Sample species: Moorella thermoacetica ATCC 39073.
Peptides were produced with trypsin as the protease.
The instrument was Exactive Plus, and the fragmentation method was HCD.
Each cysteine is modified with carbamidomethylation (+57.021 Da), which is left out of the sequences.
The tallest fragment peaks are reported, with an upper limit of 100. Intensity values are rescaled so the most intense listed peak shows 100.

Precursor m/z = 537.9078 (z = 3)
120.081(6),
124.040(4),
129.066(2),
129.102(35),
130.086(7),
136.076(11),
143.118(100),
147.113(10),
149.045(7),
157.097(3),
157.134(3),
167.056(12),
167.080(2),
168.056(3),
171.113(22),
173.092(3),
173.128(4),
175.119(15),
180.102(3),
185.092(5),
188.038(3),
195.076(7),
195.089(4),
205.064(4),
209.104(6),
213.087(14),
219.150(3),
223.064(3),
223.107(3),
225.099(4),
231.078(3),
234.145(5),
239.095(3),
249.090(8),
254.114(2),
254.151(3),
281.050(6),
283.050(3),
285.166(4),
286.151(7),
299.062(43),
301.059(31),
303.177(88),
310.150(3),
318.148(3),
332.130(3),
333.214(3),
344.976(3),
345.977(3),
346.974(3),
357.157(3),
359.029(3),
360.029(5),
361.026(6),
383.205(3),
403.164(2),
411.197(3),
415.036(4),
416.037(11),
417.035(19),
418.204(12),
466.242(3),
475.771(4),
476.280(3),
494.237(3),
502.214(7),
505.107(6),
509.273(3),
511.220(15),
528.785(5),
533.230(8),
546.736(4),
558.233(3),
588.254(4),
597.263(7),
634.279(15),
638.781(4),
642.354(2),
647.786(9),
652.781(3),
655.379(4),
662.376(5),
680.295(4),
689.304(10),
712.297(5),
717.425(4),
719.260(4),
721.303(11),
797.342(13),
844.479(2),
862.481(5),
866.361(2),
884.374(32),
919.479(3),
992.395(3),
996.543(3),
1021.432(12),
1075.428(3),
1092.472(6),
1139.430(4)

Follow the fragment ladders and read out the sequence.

Precursor record: m/z 537.9078 | charge 3+ | neutral mass 1610.702 Da.

The y ladder begins at 19.018 (water plus a proton) and is read from the C-terminus:
y1 175.119: +156.101 = R
y2 303.177: +128.058 = Q
y3 418.204: +115.027 = D
y4 533.230: +115.026 = a gap consistent with D
y5 634.279: +101.049 = T
y6 797.342: +163.063 = Y
y7 884.374: +87.032 = S
y8 1021.432: +137.058 = H
y9 1092.472: +71.040 = A
Intact peptide (MH+) less the final y ion: 519.24 = unidentified residues

The b-ion series, read from the N-terminus, with a start of 1.007 (one proton):
b2 171.113: +170.106 = a mass that would fit A + V, or G + L/I
b3 318.148: +147.035 = M(+15.99)

From b 318.148, y 1092.472 and the neutral mass: 202.10 = a mass that would fit A + M, or T + T

So far the sequence reads {170.106}M(+15.99){202.10}AHSYT{115.026}DQR, with masses in place of the unread parts.

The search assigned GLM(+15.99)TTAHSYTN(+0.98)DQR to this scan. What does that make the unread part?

Gap 170.106 -> GL (170.106)
Gap 202.10 -> TT (202.095)
Gap 115.026 -> N(+0.98) (115.027)
Total: 1610.699 Da calculated, 1610.702 Da from the precursor.

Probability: 99%
Peaks accounted for: {"143.118": "a2", "303.177": "y2", "884.374": "y7", "171.113": "b2", "175.119": "y1", "511.220": "y8++", "634.279": "y5", "797.342": "y6", "418.204": "y3", "1021.432": "y8", "136.076": "imm Y", "721.303": "y12++", "689.304": "y12-CH4SO++", "647.786": "y11++", "249.090": "internal-M(+15.99)T", "533.230": "y4", "502.214": "y8-H2O++", "597.263": "y10++", "286.151": "y2-NH3", "1092.472": "y9", "209.104": "internal-AH", "712.297": "y12-H2O++", "638.781": "y11-H2O++", "546.736": "y9++", "588.254": "y10-H2O++", "225.099": "internal-HS", "285.166": "y2-H2O", "318.148": "b3", "254.151": "b3-CH4SO", "411.197": "internal-TTAH", "231.078": "internal-M(+15.99)T-H2O", "310.150": "internal-TAH", "173.092": "internal-TA", "866.361": "y7-H2O"}